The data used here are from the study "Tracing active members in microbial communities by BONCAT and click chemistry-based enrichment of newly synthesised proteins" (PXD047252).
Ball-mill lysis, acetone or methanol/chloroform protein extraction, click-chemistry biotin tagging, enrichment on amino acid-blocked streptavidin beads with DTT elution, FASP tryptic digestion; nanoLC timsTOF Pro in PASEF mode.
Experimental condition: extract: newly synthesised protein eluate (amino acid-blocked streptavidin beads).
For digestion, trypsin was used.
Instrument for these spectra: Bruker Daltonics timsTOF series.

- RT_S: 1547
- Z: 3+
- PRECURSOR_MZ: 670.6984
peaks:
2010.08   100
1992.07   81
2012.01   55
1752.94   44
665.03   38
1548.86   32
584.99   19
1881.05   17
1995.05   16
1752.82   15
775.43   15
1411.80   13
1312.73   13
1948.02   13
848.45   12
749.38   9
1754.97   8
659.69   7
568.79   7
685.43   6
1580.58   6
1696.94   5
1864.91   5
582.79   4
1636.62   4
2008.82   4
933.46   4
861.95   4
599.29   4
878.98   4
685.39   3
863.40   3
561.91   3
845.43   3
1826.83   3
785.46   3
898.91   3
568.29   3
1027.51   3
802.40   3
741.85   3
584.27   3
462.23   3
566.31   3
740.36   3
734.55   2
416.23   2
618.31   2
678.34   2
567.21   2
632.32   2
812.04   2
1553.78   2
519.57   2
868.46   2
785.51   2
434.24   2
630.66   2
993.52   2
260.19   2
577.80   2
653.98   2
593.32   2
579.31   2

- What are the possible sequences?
  EKGFHVERDQVGNILIR (firm, 99%)

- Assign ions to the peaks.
  precursor 2010.08 | y15 1752.94 | precursor-NH3+++ 665.03 | y13 1548.86 | y15+++ 584.99 | y16 1881.05 | y12 1411.80 | y11 1312.73 | y14++ 848.45 | y6 685.43 | b15++ 861.95 | b5 599.29 | b4 462.23 | b13-NH3++ 740.36 | y15-NH3++ 868.46 | a4 434.24